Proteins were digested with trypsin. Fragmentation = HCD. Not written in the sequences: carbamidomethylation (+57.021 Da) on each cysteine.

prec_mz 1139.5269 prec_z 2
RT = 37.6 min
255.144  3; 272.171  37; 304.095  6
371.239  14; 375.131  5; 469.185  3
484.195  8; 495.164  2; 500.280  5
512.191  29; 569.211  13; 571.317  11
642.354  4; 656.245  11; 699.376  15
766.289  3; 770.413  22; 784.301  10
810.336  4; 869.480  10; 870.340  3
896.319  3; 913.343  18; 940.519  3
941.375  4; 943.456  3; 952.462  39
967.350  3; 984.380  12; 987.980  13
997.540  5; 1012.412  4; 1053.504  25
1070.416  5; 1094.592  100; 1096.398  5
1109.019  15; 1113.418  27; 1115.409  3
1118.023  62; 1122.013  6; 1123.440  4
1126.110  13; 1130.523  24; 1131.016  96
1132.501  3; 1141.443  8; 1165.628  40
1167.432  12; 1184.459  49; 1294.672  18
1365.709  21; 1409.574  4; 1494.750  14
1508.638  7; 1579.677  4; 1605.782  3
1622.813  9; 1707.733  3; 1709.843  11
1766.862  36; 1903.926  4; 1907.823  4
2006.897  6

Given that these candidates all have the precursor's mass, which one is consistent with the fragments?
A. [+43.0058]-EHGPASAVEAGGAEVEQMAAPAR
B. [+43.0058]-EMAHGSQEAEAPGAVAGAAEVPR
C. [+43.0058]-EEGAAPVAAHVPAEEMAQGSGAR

Option: B; peptide: [+43.0058]-EMAHGSQEAEAPGAVAGAAEVPR.

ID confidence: 99%
Annotated peaks: 255.144 (y2-NH3) | 272.171 (y2) | 304.095 (b2) | 371.239 (y3) | 375.131 (b3) | 484.195 (a4) | 500.280 (y4) | 512.191 (b4) | 569.211 (b5) | 571.317 (y5) | 642.354 (y6) | 656.245 (b6) | 699.376 (y7) | 766.289 (b7-H2O) | 770.413 (y8) | 784.301 (b7) | 810.336 (b17-NH3(2+)) | 869.480 (y9) | 896.319 (b8-NH3) | 913.343 (b8) | 940.519 (y10) | 943.456 (y20-H2O(2+)) | 952.462 (y20(2+)) | 967.350 (b9-NH3) | 984.380 (b9) | 987.980 (y21(2+)) | 997.540 (y11) | 1053.504 (y22(2+)) | 1094.592 (y12) | 1096.398 (b10-NH3) | 1113.418 (b10) | 1130.523 (parent-H2O(2+)) | 1131.016 (parent-NH3(2+)) | 1165.628 (y13) | 1167.432 (b11-NH3) | 1184.459 (b11) | 1294.672 (y14) | 1365.709 (y15) | 1409.574 (b14) | 1494.750 (y16) | 1508.638 (b15) | 1579.677 (b16) | 1605.782 (y17-NH3) | 1622.813 (y17) | 1707.733 (b18) | 1709.843 (y18) | 1766.862 (y19) | 1903.926 (y20) | 1907.823 (b20) | 2006.897 (b21)